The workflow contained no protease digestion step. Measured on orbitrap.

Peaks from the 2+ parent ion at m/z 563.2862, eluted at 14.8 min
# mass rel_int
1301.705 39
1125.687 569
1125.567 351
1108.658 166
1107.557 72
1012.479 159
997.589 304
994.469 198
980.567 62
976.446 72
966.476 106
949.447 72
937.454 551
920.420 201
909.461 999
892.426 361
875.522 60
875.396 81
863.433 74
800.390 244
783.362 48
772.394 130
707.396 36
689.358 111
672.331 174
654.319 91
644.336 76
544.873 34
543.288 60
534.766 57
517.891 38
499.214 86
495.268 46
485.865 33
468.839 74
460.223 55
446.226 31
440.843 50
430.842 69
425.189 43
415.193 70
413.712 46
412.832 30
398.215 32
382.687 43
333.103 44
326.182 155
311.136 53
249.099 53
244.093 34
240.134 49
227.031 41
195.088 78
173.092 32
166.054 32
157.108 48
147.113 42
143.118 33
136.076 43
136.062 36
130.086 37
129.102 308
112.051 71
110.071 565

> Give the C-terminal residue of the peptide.
Residue: leucine or isoleucine (L/I).

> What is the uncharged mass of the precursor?
Subtract 1.00728 from the m/z and multiply the result by 2: 1124.558 Da.

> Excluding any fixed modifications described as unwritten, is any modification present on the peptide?
The answer is no.

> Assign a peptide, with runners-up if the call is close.
REEKEQHGL (0.99)

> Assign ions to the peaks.
110.071: Imm-H
326.182: y3
415.193: b3
460.223: b7-H2O²⁺
543.288: b4
644.336: a5
654.319: b5-H2O
672.331: b5
772.394: a6
783.362: b6-NH3
800.390: b6
920.420: b7-NH3
937.454: b7
966.476: a8
994.469: b8
1125.567: precursor

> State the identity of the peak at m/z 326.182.
Ion: y3. m/z: 326.182. Corresponds to the last 3 residues (HGL), charge 1+.